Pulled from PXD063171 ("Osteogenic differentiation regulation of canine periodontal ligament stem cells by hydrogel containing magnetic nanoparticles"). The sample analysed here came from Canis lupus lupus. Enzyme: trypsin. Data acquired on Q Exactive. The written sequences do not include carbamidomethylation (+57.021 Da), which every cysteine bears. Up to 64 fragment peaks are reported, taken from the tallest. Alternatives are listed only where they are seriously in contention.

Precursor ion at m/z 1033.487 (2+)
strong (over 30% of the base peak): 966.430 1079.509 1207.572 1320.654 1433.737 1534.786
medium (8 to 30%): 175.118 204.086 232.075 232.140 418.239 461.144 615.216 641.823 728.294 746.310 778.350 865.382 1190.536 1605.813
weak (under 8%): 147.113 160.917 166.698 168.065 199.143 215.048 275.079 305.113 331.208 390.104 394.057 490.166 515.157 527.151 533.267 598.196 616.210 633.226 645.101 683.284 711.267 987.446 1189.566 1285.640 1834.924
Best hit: ACNDATLIQITSNMDSVGR (prob. 0.99)
Matched intensity: 84% | Cleavages seen: 15 of 18 | Protein: G protein subunit beta 4 (GNB4, A0A8C0Z2P1) | Protein positions: 24-42 | Organism: Canis lupus | Precursor neutral mass: 2064.959 Da | Order not fixed by the main ion series: A1-C2, N3-D4, N13-M14
Ions assigned: y1 +R (175.118); y2 +G (232.140); y3 +V (331.208); y4 +S (418.239); y5 +D (533.267); y7 +NM (778.350); y8 +S (865.382); y9 +T (966.430); y10 +I (1079.509); y11 +Q (1207.572); y12 +I (1320.654); y13 +L (1433.737); y14 +T (1534.786); y15 +A (1605.813); b2 +AC (232.075); b4 +ND (461.144); b6 +AT (633.226); b7 +L (746.310); b9 +IQ (987.446); y11-H2O (1189.566); y11-NH3 (1190.536); b5-NH3 (515.157); b6-H2O (615.216); b7-H2O (728.294); CN internal (275.079); CND internal (390.104)